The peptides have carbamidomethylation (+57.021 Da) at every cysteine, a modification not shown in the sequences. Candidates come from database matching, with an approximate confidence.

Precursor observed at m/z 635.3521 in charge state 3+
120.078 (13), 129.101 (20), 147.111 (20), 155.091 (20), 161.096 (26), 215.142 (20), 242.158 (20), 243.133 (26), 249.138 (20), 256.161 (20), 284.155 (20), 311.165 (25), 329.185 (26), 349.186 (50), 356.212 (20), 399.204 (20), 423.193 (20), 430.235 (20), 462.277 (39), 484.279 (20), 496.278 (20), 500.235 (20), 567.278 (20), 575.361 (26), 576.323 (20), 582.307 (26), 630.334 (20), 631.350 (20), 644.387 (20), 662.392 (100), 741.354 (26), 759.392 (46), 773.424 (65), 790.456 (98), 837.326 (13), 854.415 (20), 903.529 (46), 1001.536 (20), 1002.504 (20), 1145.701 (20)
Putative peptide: STLQSLEIELQSLLAMK
Confidence: 99%
Also possible: none close
Modified residues: none | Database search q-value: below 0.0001 | Residues whose order the peaks leave open: S1-Q4, S5-L6, I8-E9, A15-M16
Fragment matches: 129.101 is y1-H2O, 147.111 is y1, 243.133 is internal-LE, 284.155 is b3-H2O, 329.185 is internal-LQS, 349.186 is y3, 430.235 is b4, 462.277 is y4, 484.279 is internal-IELQ, 500.235 is b5-NH3, 575.361 is y5, 630.334 is b6, 644.387 is y6-H2O, 662.392 is y6, 759.392 is b7, 773.424 is y7-NH3, 790.456 is y7, 903.529 is y8

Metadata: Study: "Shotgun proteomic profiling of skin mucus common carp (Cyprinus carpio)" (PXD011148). Material from Cyprinus carpio was analysed. The protease used was trypsin. The instrument was TripleTOF 5600.